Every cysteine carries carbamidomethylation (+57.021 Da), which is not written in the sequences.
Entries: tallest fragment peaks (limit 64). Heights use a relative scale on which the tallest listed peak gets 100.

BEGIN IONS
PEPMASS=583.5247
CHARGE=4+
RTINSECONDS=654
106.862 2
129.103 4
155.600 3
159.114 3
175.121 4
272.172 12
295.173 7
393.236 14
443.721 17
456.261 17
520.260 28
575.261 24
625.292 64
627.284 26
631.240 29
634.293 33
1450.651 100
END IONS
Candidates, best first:
  RVHEHTGSFDTPSSSSVTM(+15.99)PR (highly likely, 90%)
PTMs: oxidation on M19
Precursor mass error: -0.5 ppm
Protein match: AP2 domain transcription factor AP2VIIa-9 (BN1205_089180, V4ZG38)
Protein positions: 476-496
Organism: Toxoplasma gondii
Matched peaks: y1 at 175.121, y2 at 272.172, b3 at 393.236, b8-18^2 at 443.721, y4-64 at 456.261, y4 at 520.260, b10-17^2 at 575.261, b11-18^2 at 625.292, b11^2 at 634.293

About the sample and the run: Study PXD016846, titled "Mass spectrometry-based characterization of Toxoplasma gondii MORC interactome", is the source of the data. Species in the dataset: Toxoplasma gondii RH and Toxoplasma gondii PRU. Proteolytic enzyme: trypsin.